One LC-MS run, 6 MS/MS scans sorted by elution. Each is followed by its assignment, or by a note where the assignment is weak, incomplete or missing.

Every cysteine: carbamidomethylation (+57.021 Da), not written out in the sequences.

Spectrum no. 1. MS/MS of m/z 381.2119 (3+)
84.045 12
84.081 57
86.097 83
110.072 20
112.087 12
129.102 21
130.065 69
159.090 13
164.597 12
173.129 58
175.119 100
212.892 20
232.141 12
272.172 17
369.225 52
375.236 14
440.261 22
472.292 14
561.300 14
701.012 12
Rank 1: LKDWSAAPPR at M+1 0.50 / STPTITTAPPR 0.30
Another sequence also explains some of the peaks.
Observed mass: 1140.614 Da (M+1 peak)
Peak annotations, assuming the first: 175.119 (y1) | 272.172 (y2) | 369.225 (y3) | 440.261 (y4) | 84.081 (imm K-NH3) | 86.097 (imm L/I) | 112.087 (imm R-NH3) | 159.090 (imm W)

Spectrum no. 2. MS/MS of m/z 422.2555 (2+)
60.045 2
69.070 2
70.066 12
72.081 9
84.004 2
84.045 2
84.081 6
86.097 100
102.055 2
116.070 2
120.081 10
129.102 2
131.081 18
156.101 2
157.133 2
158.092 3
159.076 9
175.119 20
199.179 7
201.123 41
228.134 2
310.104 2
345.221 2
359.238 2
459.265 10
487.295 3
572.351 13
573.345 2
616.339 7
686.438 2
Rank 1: SAILNVAR 0.80
Observed mass: 842.496 Da
Peak annotations: 175.119 (y1) | 345.221 (y3) | 459.265 (y4) | 572.351 (y5) | 159.076 (b2) | 158.092 (y1-NH3) | 60.045 (a1) | 131.081 (a2) | 228.134 (LN internal) | 72.081 (imm V) | 86.097 (imm L/I)

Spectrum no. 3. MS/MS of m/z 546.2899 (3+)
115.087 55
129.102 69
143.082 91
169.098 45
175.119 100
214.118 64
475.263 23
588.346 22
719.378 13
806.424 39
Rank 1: AVNGRYGISAETSRR 0.60
Observed mass: 1635.848 Da
Peak annotations: 175.119 (y1) | 719.378 (y6) | 806.424 (y7)

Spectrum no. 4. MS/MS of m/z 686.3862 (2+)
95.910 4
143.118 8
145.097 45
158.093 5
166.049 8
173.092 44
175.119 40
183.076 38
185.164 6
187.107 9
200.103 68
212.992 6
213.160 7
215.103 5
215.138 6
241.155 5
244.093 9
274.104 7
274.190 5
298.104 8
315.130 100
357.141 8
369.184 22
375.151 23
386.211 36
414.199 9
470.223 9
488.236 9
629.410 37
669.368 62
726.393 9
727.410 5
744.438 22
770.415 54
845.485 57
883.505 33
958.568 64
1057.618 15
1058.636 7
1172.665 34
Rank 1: AQDVLTDLNKVR 0.99
Mods: none
Intensity explained: 56%
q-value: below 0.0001
Observed mass: 1370.758 Da
Peak annotations: 175.119 (y1) | 274.190 (y2) | 629.410 (y5) | 744.438 (y6) | 845.485 (y7) | 958.568 (y8) | 1172.665 (y10) | 200.103 (b2) | 315.130 (b3) | 414.199 (b4) | 158.093 (y1-NH3) | 727.410 (y6-NH3) | 183.076 (b2-NH3) | 298.104 (b3-NH3) | 185.164 (VL-CO internal) | 187.107 (DV-CO internal) | 213.160 (VL internal) | 215.103 (DV internal) | 215.138 (LT internal) | 244.093 (QD internal)
Probably co-isolated: TASDLITPSVPNR, 2+, precursor 685.87. Ions: 173.092 (b2) | 375.151 (b4) | 488.236 (b5) | 669.368 (y6) | 770.415 (y7) | 883.505 (y8)

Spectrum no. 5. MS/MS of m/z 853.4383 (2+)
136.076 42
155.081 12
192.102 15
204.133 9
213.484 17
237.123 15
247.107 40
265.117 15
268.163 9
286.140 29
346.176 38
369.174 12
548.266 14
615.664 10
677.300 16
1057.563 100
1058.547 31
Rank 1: YTVADVPGLIEGASEGK 0.90
Mods: none
Intensity explained: 83%
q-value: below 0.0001
Observed mass: 1704.862 Da
Peak annotations: 204.133 (y2) | 548.266 (y6) | 677.300 (y7) | 1057.563 (y11) | 265.117 (b2) | 247.107 (b2-H2O) | 346.176 (b3-H2O) | 237.123 (a2) | 155.081 (PG internal) | 268.163 (PGL internal) | 286.140 (VAD internal) | 369.174 (DVPG internal) | 136.076 (imm Y)

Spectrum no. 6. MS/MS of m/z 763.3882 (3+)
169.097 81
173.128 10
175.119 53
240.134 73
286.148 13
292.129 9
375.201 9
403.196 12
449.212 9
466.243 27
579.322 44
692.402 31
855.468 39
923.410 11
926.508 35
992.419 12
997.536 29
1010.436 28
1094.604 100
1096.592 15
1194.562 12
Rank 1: (ac)-MSSQTFRRGTPALPDPSELR 0.60
Observed mass: 2287.143 Da
Peak annotations: 175.119 (y1) | 926.508 (y8) | 997.536 (y9) | 1094.604 (y10) | 1194.562 (b10)

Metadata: The protease used was trypsin. These spectra were measured on Q Exactive HF.